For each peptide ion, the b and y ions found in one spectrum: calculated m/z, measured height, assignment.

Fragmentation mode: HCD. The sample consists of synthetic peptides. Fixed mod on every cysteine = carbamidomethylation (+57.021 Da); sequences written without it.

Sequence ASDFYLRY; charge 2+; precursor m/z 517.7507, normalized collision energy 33
159.076 ... 27 = b2 | 182.081 ... 9 = y1 | 274.103 ... 23 = b3 | 338.182 ... 18 = y2 | 381.203 ... 3 = y5++ |
421.172 ... 2 = b4 | 451.266 ... 59 = y3 | 614.330 ... 100 = y4 | 761.398 ... 83 = y5 | 853.420 ... 3 = b7 |
876.425 ... 88 = y6 | 963.457 ... 30 = y7

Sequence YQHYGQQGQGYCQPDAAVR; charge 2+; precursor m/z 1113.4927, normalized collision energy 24
175.119 ... 18 = y1 | 274.187 ... 7 = y2 | 345.224 ... 7 = y3 | 416.262 ... 39 = y4 | 429.188 ... 32 = b3 |
531.289 ... 3 = y5 | 592.251 ... 24 = b4 | 628.341 ... 37 = y6 | 649.273 ... 6 = b5 | 756.400 ... 9 = y7 |
777.331 ... 17 = b6 | 899.402 ... 9 = y16++ | 905.390 ... 20 = b7 | 916.431 ... 14 = y8 | 962.411 ... 4 = b8 |
967.932 ... 100 = y17++ | 1031.961 ... 8 = y18++ | 1079.494 ... 6 = y9 | 1090.470 ... 11 = b9 | 1136.515 ... 19 = y10 |
1147.492 ... 3 = b10 | 1264.574 ... 3 = y11 | 1310.555 ... 7 = b11 | 1321.595 ... 25 = y12 | 1449.654 ... 11 = y13 |
1470.586 ... 7 = b12 | 1577.713 ... 4 = y14 | 1598.644 ... 18 = b13 | 1634.734 ... 26 = y15 | 1797.797 ... 15 = y16 |
1810.724 ... 9 = b15

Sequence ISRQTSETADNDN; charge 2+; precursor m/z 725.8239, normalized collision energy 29
133.061 ... 32 = y1 | 201.123 ... 8 = b2 | 248.088 ... 46 = y2 | 357.224 ... 19 = b3 | 362.131 ... 27 = y3 |
452.230 ... 9 = b8++ | 477.158 ... 14 = y4 | 485.283 ... 14 = b4 | 487.749 ... 4 = b9++ | 545.262 ... 22 = b10++ |
548.195 ... 14 = y5 | 586.331 ... 42 = b5 | 602.284 ... 6 = b11++ | 649.242 ... 13 = y6 | 659.797 ... 35 = b12++ |
673.363 ... 30 = b6 | 802.405 ... 100 = b7 | 903.453 ... 71 = b8 | 974.490 ... 95 = b9 | 1089.517 ... 70 = b10 |
1203.560 ... 35 = b11 | 1318.587 ... 21 = b12 | 1337.556 ... 4 = y12

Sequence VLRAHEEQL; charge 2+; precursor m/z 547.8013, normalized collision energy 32
132.102 ... 7 = y1 | 213.160 ... 3 = b2 | 260.160 ... 12 = y2 | 289.182 ... 19 = b5++ | 353.703 ... 53 = b6++ |
369.261 ... 13 = b3 | 418.225 ... 100 = b7++ | 440.298 ... 7 = b4 | 441.725 ... 2 = y7++ | 482.254 ... 93 = b8++ |
577.357 ... 65 = b5 | 706.399 ... 43 = b6 | 835.442 ... 74 = b7 | 882.443 ... 12 = y7 | 963.501 ... 8 = b8 |
995.527 ... 5 = y8

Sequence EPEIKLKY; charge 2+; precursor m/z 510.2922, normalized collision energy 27
182.081 ... 100 = y1 | 227.103 ... 4 = b2 | 310.176 ... 51 = y2 | 332.723 ... 4 = y5++ | 356.145 ... 2 = b3 |
397.245 ... 5 = y6++ | 419.755 ... 28 = b7++ | 445.771 ... 40 = y7++ | 551.355 ... 57 = y4 | 597.324 ... 2 = b5 |
664.439 ... 30 = y5 | 710.408 ... 4 = b6 | 793.482 ... 19 = y6 | 838.503 ... 26 = b7 | 890.535 ... 1 = y7

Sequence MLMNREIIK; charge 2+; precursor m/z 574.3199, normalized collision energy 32
147.113 ... 83 = y1 | 245.132 ... 36 = b2 | 260.197 ... 43 = y2 | 373.281 ... 5 = y3 | 376.172 ... 2 = b3 |
386.737 ... 2 = y6++ | 388.183 ... 21 = b6++ | 444.725 ... 6 = b7++ | 452.258 ... 18 = y7++ | 502.324 ... 2 = y4 |
508.800 ... 28 = y8++ | 646.316 ... 6 = b5 | 658.425 ... 4 = y5 | 772.468 ... 20 = y6 | 775.359 ... 59 = b6 |
888.443 ... 100 = b7 | 903.508 ... 81 = y7 | 1001.527 ... 68 = b8 | 1016.592 ... 24 = y8

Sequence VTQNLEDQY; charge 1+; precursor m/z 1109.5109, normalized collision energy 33
182.081 ... 3 = y1 | 201.123 ... 19 = b2 | 310.140 ... 14 = y2 | 329.182 ... 30 = b3 | 425.167 ... 8 = y3 |
443.225 ... 100 = b4 | 556.309 ... 91 = b5 | 685.352 ... 19 = b6 | 781.336 ... 3 = y6 | 800.378 ... 15 = b7 |
928.437 ... 4 = b8

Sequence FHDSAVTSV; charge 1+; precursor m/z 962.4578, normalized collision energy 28
285.135 ... 42 = b2 | 400.162 ... 37 = b3 | 487.194 ... 15 = b4 | 558.231 ... 70 = b5 | 657.299 ... 100 = b6 |
758.347 ... 35 = b7 | 815.389 ... 6 = y8 | 845.379 ... 23 = b8

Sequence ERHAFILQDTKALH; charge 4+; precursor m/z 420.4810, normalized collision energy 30
156.077 ... 100 = y1 | 212.109 ... 24 = b3++ | 234.650 ... 10 = y4++ | 247.627 ... 20 = b4++ | 269.161 ... 17 = y2 |
285.174 ... 94 = y5++ | 286.151 ... 22 = b2 | 321.161 ... 36 = b5++ | 340.198 ... 58 = y3 | 342.687 ... 2 = y6++ |
377.703 ... 39 = b6++ | 395.892 ... 2 = y10+++ | 406.717 ... 16 = y7++ | 423.210 ... 62 = b3 | 434.245 ... 20 = b7++ |
463.259 ... 43 = y8++ | 465.258 ... 3 = y12+++ | 468.293 ... 26 = y4 | 470.921 ... 1 = b12+++ | 494.247 ... 53 = b4 |
498.275 ... 6 = b8++ | 517.291 ... 3 = y13+++ | 519.801 ... 19 = y9++ | 555.788 ... 16 = b9++ | 569.341 ... 11 = y5 |
593.335 ... 7 = y10++ | 628.854 ... 2 = y11++ | 641.315 ... 58 = b5 | 670.359 ... 2 = b11++ | 684.367 ... 24 = y6 |
697.383 ... 2 = y12++ | 705.878 ... 2 = b12++ | 754.399 ... 43 = b6 | 812.426 ... 11 = y7 | 867.484 ... 14 = b7 |
925.510 ... 9 = y8 | 1110.569 ... 1 = b9

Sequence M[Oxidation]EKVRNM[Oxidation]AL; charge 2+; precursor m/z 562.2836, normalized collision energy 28
132.102 ... 6 = y1 | 203.139 ... 14 = y2 | 277.085 ... 31 = b2 | 350.174 ... 6 = y3 | 360.197 ... 5 = y6++ |
387.700 ... 4 = b6++ | 405.180 ... 17 = b3 | 424.245 ... 39 = y7++ | 461.218 ... 49 = b7++ | 464.217 ... 5 = y4 |
488.766 ... 11 = y8++ | 496.736 ... 100 = b8++ | 504.249 ... 21 = b4 | 620.318 ... 59 = y5 | 660.350 ... 7 = b5 |
719.387 ... 83 = y6 | 774.393 ... 9 = b6 | 847.482 ... 58 = y7 | 976.524 ... 14 = y8

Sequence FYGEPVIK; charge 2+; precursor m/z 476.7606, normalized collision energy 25
147.113 ... 2 = y1 | 260.197 ... 3 = y2 | 311.139 ... 15 = b2 | 368.160 ... 2 = b3 | 403.226 ... 5 = y7++ |
456.318 ... 13 = y4 | 497.203 ... 1 = b4 | 585.361 ... 2 = y5 | 642.382 ... 100 = y6 | 805.445 ... 28 = y7

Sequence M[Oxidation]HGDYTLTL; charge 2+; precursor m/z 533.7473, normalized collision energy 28
132.102 ... 28 = y1 | 233.150 ... 100 = y2 | 285.102 ... 11 = b2 | 342.123 ... 2 = b3 | 346.234 ... 2 = y3 |
361.134 ... 5 = b6++ | 417.676 ... 5 = b7++ | 457.150 ... 7 = b4 | 468.200 ... 27 = b8++ | 620.213 ... 15 = b5 |
721.261 ... 48 = b6 | 834.345 ... 84 = b7 | 935.393 ... 16 = b8

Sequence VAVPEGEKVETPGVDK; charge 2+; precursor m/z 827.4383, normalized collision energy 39
147.113 ... 31 = y1 | 171.113 ... 100 = b2 | 262.140 ... 50 = y2 | 270.181 ... 5 = b3 | 361.208 ... 8 = y3 |
418.230 ... 10 = y4 | 515.282 ... 95 = y5 | 579.804 ... 4 = y11++ | 616.330 ... 26 = y6 | 644.325 ... 13 = y12++ |
692.851 ... 18 = y13++ | 745.373 ... 22 = y7 | 844.441 ... 21 = y8 | 972.536 ... 12 = y9 | 1158.600 ... 11 = y11 |
1384.695 ... 17 = y13